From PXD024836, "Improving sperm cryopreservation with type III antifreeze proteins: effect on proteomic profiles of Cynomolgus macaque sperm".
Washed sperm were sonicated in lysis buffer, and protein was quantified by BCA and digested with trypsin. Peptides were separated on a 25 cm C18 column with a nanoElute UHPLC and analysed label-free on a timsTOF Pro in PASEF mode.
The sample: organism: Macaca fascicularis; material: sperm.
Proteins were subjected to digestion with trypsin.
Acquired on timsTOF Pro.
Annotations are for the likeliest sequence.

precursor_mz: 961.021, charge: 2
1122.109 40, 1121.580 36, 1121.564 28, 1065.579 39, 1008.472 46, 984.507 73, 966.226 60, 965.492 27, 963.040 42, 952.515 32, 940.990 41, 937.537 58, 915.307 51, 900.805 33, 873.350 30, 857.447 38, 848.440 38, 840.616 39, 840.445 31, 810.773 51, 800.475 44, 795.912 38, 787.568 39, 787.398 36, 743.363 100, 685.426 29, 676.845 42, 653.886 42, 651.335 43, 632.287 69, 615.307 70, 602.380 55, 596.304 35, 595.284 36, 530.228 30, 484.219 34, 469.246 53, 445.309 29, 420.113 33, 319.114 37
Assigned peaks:
- 602.38: y6
- 800.48: y8 +PT
- 937.54: y9 +H
- 1065.58: y10 +Q
- 653.89: y12^2 +QI
- 615.31: b5
- 743.36: b6 +Q
- 984.51: b8 +IQ
- 1121.58: b9 +H
- 795.91: b14^2
- 685.43: y7-H2O
- 651.34: b11-H2O^2
- 787.40: b14-NH3^2
- 952.52: precursor-NH3^2
Ranked matches:
  LLQEMQIQHPTASLIAK (moderate)